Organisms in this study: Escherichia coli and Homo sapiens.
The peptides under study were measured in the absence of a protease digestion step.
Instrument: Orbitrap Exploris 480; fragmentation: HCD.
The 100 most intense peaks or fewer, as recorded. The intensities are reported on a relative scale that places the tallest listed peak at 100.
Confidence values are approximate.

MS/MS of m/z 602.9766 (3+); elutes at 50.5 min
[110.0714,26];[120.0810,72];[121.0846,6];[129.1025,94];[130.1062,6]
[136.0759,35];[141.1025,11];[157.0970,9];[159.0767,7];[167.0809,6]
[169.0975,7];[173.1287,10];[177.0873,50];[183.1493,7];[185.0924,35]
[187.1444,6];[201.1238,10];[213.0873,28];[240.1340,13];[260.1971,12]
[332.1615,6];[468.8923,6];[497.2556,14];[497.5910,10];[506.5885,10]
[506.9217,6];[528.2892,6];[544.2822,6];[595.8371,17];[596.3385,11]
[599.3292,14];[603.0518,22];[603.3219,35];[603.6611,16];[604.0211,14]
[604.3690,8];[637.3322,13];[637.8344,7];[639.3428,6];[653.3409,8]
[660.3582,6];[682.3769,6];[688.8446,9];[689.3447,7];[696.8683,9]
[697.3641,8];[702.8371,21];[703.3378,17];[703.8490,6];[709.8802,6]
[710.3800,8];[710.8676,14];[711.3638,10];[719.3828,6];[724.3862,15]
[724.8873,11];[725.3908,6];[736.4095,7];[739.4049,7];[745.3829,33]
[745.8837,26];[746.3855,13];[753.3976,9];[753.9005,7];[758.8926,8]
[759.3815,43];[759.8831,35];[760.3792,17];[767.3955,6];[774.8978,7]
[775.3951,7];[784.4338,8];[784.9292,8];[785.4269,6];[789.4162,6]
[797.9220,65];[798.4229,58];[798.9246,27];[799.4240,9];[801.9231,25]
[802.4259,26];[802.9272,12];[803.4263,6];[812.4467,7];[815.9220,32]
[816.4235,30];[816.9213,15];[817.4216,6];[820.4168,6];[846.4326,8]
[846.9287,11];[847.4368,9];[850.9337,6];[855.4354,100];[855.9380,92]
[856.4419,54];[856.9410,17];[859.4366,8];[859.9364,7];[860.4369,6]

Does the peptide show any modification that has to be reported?
No modifications to list.

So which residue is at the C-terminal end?
Alanine (A).

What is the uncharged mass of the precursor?
1805.908 Da, which is the difference m/z − 1.00728 multiplied by 3.

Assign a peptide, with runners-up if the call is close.
  PDFQETRPRNYILSA: 99%

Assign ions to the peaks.
y2 = 177.09 | y10 2+ = 595.84 | y11 2+ = 660.36 | y12 2+ = 724.39 | y13 2+ = 797.92 | y14 2+ = 855.44 | b2 = 213.09 | b11 2+ = 702.84 | b12 2+ = 759.38 | b13 2+ = 815.92 | b14 2+ = 859.44 | y2-H2O = 159.08 | y13-NH3 2+ = 789.42 | y14-H2O 2+ = 846.43 | y14-NH3 2+ = 846.93 | a2 = 185.09 | a3 = 332.16 | int LS-CO = 173.13 | int LS = 201.12 | F immonium = 120.08 | Y immonium = 136.08 | F immonium 13C = 121.08 | y10 2+ 13C = 596.34 | b11 2+ 13C = 703.34 | y12 2+ 13C = 724.89 | y12 2+ 13C2 = 725.39 | b12 2+ 13C = 759.88 | b12 2+ 13C2 = 760.38 | y13 2+ 13C = 798.42 | y13 2+ 13C2 = 798.92 | y13 2+ 13C3 = 799.42 | b13 2+ 13C = 816.42 | b13 2+ 13C2 = 816.92 | b13 2+ 13C3 = 817.42 | y14-NH3 2+ 13C = 847.44 | y14 2+ 13C = 855.94 | y14 2+ 13C2 = 856.44 | y14 2+ 13C3 = 856.94 | b14 2+ 13C = 859.94 | b14 2+ 13C2 = 860.44

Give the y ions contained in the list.
y2, y10, y11, y12, y13 and y14.

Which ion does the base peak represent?
mz=855.4354; ion=y14 2+; description=the last 14 residues (DFQETRPRNYILSA), charge 2+

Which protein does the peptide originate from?
Endophilin-B2 (SH3GLB2, Q9NR46, Homo sapiens), residues 190 to 204.